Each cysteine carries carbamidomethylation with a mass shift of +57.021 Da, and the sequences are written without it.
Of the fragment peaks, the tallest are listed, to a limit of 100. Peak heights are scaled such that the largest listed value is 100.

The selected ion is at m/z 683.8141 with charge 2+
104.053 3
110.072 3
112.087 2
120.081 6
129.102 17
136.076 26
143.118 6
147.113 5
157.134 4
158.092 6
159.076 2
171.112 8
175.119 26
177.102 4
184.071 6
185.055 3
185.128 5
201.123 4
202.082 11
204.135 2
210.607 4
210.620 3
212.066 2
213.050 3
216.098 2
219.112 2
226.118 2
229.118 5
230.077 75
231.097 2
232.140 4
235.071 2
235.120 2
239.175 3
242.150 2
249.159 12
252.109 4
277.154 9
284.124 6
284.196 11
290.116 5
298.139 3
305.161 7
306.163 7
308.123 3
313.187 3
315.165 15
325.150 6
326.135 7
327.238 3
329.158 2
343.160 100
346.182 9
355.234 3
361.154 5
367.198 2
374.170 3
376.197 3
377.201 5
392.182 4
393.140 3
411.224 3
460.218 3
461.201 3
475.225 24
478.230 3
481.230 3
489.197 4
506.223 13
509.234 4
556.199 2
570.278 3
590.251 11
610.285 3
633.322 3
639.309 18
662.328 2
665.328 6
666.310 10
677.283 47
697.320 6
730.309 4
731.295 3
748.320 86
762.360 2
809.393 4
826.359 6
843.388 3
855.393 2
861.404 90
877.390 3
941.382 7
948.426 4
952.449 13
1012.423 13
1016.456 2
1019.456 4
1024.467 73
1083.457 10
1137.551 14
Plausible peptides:
- NDLYLASDENGR: 99%
Mods: none
Matched intensity: 70%
Cleavages seen: 10 of 11
Residues the ladder does not order: N1-D2
Explained peaks: 112.087 = R-NH3 immonium | 136.076 = Y immonium | 157.134 = internal LA-CO | 158.092 = y1-NH3 | 159.076 = internal AS | 175.119 = y1 | 185.128 = internal LA | 201.123 = internal DL-CO | 202.082 = a2 | 212.066 = b2-H2O | 213.050 = b2-NH3 | 229.118 = internal DL | 230.077 = b2 | 232.140 = y2 | 249.159 = internal LY-CO | 277.154 = internal LY | 315.165 = a3 | 325.150 = b3-H2O | 326.135 = b3-NH3 | 329.158 = y3-NH3 | 343.160 = b3 | 346.182 = y3 | 392.182 = internal DLY | 475.225 = y4 | 478.230 = a4 | 489.197 = b4-NH3 | 506.223 = b4 | 590.251 = y5 | 677.283 = y6 | 730.309 = y7-H2O | 731.295 = y7-NH3 | 748.320 = y7 | 843.388 = y8-H2O | 861.404 = y8 | 1024.467 = y9 | 1137.551 = y10

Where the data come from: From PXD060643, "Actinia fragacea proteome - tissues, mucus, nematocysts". Biological source: Actinia fragacea. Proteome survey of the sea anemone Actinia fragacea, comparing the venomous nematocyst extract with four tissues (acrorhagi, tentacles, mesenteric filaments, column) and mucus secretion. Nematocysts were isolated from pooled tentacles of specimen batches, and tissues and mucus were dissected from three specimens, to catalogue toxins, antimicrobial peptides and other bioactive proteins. The sample: material: nematocysts; extract: SDT buffer protein extract, trypsin digest. The digestion used trypsin. Instrument for these spectra: Q Exactive HF.